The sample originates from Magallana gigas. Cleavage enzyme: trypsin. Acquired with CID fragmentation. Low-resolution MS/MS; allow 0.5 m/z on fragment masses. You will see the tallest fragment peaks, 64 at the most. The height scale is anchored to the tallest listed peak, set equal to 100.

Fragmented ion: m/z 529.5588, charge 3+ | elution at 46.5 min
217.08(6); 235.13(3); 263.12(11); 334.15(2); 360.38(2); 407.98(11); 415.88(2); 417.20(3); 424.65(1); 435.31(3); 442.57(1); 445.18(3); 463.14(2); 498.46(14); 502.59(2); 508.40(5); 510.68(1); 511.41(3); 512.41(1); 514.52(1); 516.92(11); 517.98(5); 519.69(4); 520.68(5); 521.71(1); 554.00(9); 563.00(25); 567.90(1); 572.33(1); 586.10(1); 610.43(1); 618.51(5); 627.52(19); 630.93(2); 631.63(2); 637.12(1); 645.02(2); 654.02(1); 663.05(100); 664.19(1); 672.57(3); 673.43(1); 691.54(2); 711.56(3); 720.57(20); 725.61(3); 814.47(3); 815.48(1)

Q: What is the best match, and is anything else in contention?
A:
  FDAEEFEM(ox)HPYR (prob. 99%)

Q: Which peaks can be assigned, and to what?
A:
- y(3), 435.31
- y(7)++, 498.46
- y(8)++, 563.00
- y(9)++, 627.52
- y(10)++, 663.05
- y(11)++, 720.57
- b(2), 263.12
- b(3), 334.15
- b(8)++, 508.40
- y(3)-H2O, 417.20
- b(4)-H2O, 445.18
- a(2), 235.13

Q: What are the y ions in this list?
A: y3, y7, y8, y9, y10 and y11.

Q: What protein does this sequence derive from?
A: Alpha-aminoadipic semialdehyde synthase, mitochondrial (CGI_10022642, K1Q1Q9), residues 234 to 245.

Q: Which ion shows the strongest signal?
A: mz=663.05; ion=y(10)++; description=the last 10 residues (AEEFEMHPYR), charge 2+

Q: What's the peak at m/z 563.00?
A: m/z 563.00 = y(8)++; the last 8 residues (EFEMHPYR), charge 2+.